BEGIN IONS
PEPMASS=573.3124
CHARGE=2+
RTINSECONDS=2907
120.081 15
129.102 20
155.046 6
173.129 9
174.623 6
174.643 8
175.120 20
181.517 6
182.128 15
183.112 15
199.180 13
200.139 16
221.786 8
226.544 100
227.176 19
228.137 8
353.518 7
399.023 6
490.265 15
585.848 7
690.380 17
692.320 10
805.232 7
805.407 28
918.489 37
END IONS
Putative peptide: QVLDSLTVDR (confident, 99%)
Molecular formula: C48H84N14O18; Theoretical neutral mass: 1144.6088 Da; Explained intensity: 34%; Observed mass: 1144.610 Da
Assignments: 175.120 [y1]; 200.139 [a2]; 228.137 [b2]; 490.265 [y4]; 690.380 [y6]; 805.407 [y7]; 918.489 [y8]

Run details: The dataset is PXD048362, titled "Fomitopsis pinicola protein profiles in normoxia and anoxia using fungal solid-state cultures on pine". Organism: Fomitopsis pinicola. Proteins were subjected to digestion with trypsin. These spectra were measured on Orbitrap Exploris 480.